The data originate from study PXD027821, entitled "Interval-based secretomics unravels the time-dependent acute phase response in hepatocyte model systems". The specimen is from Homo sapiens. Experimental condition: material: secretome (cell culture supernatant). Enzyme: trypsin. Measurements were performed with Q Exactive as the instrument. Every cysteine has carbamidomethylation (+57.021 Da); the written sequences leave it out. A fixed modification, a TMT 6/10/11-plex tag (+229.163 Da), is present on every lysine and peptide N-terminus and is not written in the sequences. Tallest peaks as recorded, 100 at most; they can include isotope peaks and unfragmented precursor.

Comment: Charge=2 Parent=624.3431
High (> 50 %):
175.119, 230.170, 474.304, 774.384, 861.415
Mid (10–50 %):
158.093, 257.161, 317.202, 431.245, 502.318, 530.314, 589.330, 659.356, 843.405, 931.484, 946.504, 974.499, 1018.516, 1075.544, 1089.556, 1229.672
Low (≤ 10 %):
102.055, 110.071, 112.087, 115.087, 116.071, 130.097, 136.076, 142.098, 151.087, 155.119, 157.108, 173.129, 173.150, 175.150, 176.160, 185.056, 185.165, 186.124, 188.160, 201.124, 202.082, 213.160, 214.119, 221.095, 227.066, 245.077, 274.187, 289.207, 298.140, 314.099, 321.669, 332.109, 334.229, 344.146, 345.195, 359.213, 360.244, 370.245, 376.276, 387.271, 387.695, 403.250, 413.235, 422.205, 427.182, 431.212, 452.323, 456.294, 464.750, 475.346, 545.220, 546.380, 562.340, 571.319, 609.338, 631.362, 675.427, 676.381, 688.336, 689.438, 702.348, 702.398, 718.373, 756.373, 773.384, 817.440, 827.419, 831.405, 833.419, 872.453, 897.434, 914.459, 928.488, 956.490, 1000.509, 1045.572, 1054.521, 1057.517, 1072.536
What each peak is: 175.119 = y1 +R, 274.187 = y2 +V, 387.271 = y3 +I, 474.304 = y4 +S, 589.330 = y5 +D, 718.373 = y6 +E, 817.440 = y7 +V, 931.484 = y8 +N, 317.202 = b1 +S, 431.245 = b2 +N, 530.314 = b3 +V, 659.356 = b4 +E, 774.384 = b5 +D, 861.415 = b6 +S, 974.499 = b7 +I, 157.108 = y1-H2O, 158.093 = y1-NH3, 257.161 = y2-NH3, 370.245 = y3-NH3, 456.294 = y4-H2O, 571.319 = y5-H2O, 914.459 = y8-NH3, 413.235 = b2-H2O, 756.373 = b5-H2O, 843.405 = b6-H2O, 956.490 = b7-H2O, 289.207 = a1, 403.250 = a2, 502.318 = a3, 631.362 = a4, 833.419 = a6, 946.504 = a7, 173.129 = int(SI-CO), 185.165 = int(IV-CO), 186.124 = int(NV-CO), 201.124 = int(SI), 213.160 = int(IV), 214.119 = int(NV), 227.066 = int(ED-H2O), 245.077 = int(ED), 314.099 = int(EDS-H2O), 332.109 = int(EDS), 344.146 = int(VED), 102.055 = E immonium, 112.087 = R-NH3 immonium, 230.170 = tag ion
Hits:
1) SNVEDSIVR, 0.99
Mods: only the fixed ones | Calculated mass: 1246.6720 Da | Mass error: -0.3 ppm | Share of listed intensity explained: 78% | Cleavages seen: 8 of 8 | Precursor neutral mass: 1246.672 Da